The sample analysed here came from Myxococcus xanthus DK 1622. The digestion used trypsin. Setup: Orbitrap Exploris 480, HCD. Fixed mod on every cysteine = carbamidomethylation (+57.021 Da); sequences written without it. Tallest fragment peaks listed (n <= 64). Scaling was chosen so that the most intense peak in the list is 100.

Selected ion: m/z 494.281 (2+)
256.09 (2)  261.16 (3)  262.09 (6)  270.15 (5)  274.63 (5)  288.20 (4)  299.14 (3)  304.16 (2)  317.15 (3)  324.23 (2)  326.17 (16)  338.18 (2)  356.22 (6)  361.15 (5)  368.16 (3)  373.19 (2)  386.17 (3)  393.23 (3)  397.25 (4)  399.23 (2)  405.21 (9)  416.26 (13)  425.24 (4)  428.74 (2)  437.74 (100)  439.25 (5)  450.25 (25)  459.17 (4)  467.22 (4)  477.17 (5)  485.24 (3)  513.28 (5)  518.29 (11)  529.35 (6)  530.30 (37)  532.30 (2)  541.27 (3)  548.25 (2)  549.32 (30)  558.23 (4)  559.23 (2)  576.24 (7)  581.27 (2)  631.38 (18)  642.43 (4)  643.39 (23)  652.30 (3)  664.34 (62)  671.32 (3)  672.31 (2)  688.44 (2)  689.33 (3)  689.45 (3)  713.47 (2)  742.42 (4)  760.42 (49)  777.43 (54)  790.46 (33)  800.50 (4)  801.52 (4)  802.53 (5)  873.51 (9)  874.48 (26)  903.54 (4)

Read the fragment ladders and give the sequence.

Precursor m/z 494.281, charge 2+, neutral mass 986.547 Da.

For the y series, read from the C-terminus and start from water plus a proton (19.018):
y? 393.23: +374.21 = an unassigned stretch
y? 450.25: +57.02 = G
y? 549.32: +99.07 = V
y? 664.34: +115.02 = D
y? 777.43: +113.09 = L/I
y? 874.48: +97.05 = P
MH+ exceeds the last y ion by 113.07, corresponding to L/I

b series, read from the N-terminus, beginning at a proton (1.007):
b? 324.23: +323.22 = an unassigned stretch
b? 439.25: +115.02 = D

Partial sequence: LPLDVG{374.21}. I and L are not distinguished.

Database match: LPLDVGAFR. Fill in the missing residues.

AFR accounts for the 374.21 gap (calc. 374.207).
The whole peptide comes to 986.555 Da, against 986.547 measured.

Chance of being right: 0.90
Annotated peaks: 324.23 is b3; 326.17 is int PLD; 393.23 is y3; 425.24 is int PLDV; 428.74 is y8-H2O^2; 437.74 is y8^2; 439.25 is b4; 450.25 is y4; 549.32 is y5; 664.34 is y6; 777.43 is y7; 874.48 is y8
Probable second peptide in the scan: SQTCVIFINQIR (3+, m/z 493.60): 288.20 is y2; 317.15 is b3; 416.26 is y3; 477.17 is b4; 530.30 is y4; 576.24 is b5; 643.39 is y5; 689.33 is b6; 790.46 is y6; 903.54 is y7